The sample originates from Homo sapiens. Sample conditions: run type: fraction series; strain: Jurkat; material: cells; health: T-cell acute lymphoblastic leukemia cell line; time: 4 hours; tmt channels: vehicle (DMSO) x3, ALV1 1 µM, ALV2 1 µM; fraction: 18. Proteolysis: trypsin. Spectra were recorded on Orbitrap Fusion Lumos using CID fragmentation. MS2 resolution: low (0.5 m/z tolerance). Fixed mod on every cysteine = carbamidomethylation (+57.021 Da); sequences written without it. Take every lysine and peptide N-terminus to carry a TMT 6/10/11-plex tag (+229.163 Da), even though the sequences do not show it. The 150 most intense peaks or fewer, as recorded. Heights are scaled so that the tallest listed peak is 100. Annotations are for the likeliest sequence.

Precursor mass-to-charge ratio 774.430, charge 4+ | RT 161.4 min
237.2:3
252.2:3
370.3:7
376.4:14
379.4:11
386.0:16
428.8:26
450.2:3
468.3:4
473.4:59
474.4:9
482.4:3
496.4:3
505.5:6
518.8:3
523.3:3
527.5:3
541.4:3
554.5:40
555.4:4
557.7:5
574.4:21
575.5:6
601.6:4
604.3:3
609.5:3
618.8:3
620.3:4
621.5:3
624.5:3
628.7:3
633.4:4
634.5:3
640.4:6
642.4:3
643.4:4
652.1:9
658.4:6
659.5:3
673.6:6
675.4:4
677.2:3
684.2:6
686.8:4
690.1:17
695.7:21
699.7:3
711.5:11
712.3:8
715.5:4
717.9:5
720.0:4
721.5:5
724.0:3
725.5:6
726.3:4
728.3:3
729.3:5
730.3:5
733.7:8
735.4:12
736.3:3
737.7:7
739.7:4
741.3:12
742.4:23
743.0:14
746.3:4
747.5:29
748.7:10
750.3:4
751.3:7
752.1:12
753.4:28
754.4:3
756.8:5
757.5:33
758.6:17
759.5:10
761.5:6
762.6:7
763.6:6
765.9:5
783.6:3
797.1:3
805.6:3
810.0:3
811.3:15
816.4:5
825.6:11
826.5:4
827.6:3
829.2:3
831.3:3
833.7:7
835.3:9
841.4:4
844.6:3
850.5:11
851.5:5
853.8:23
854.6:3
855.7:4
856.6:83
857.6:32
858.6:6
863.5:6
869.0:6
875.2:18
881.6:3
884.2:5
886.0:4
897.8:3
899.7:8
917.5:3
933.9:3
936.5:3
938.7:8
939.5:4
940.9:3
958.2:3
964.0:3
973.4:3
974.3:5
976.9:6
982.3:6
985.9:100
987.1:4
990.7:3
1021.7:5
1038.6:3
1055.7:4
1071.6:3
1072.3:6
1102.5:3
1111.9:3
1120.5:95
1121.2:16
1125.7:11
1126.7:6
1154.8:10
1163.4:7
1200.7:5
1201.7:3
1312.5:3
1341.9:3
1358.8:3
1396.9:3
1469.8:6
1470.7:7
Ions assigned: 376.4 is y1, 379.4 is b5 2+, 386.0 is y5 2+, 428.8 is b6 2+, 473.4 is y2, 474.4 is y2 isotope, 574.4 is y3, 575.5 is y3 isotope, 640.4 is b4-H2O, 652.1 is y10 2+, 658.4 is b4, 659.5 is b4 isotope, 695.7 is y11 2+, 743.0 is y12-H2O 2+, 752.1 is y12 2+, 757.5 is b5, 758.6 is b5 isotope, 853.8 is b14 2+, 856.6 is b6, 857.6 is b6 isotope, 985.9 is y16 2+, 1120.5 is y19 2+, 1125.7 is b9, 1126.7 is b9 isotope
Best match: TPETVVPTAPELQISTSTDQPVTPK - 99%
Modified residues: only the fixed ones | Theoretical neutral mass: 3093.6851 Da | Share of listed intensity explained: 46% | Protein match: Mediator of DNA damage checkpoint protein 1 (MDC1, Q14676) | Protein positions: 1321-1345